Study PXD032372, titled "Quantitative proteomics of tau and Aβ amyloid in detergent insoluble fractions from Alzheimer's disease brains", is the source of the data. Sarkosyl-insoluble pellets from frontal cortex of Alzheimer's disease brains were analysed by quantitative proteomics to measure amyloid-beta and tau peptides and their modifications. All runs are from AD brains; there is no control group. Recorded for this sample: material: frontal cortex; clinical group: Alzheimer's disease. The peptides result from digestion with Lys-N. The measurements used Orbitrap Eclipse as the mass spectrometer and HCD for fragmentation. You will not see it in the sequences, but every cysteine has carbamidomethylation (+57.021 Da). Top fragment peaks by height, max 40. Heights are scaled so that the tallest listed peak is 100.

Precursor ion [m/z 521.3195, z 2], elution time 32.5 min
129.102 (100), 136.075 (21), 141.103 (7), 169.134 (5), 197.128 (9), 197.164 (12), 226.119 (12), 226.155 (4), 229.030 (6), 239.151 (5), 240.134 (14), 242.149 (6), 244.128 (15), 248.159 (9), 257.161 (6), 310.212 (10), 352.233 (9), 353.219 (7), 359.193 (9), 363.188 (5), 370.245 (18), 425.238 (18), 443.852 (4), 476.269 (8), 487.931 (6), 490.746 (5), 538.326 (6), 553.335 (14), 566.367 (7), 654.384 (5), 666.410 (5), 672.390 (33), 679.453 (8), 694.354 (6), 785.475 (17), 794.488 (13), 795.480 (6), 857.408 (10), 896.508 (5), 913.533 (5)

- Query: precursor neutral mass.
  First m/z − 1.00728, then × 2: 1040.624 Da.

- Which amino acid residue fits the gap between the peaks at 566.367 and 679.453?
  gap=113.086; residue=leucine or isoleucine (L/I); residue mass=113.084

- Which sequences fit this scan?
  KQLPVLDKT 0.99

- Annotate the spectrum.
  b2-H2O = 239.15 | b2-NH3 = 240.13 | y2 = 248.16 | b2 = 257.16 | internal LPV = 310.21 | b3-H2O = 352.23 | b3-NH3 = 353.22 | y3 = 363.19 | b3 = 370.25 | internal PVLD = 425.24 | y4 = 476.27 | internal PVLDK = 553.34 | b5 = 566.37 | y6-H2O = 654.38 | y6 = 672.39 | b6 = 679.45 | y7 = 785.48 | b7 = 794.49 | y8-NH3 = 896.51 | y8 = 913.53

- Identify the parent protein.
  Microtubule-associated protein 1 light chain 3 beta 2 (MAP1LC3B2, A6NCE7), residues 42 to 50 (not unique: other genes encoding it, 2).

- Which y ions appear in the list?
  y2, y3, y4, y6, y7 and y8.

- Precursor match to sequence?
  Referenced to the computed m/z of 521.3188, the error is +1.4 ppm.

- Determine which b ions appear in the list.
  b2, b3, b5, b6 and b7.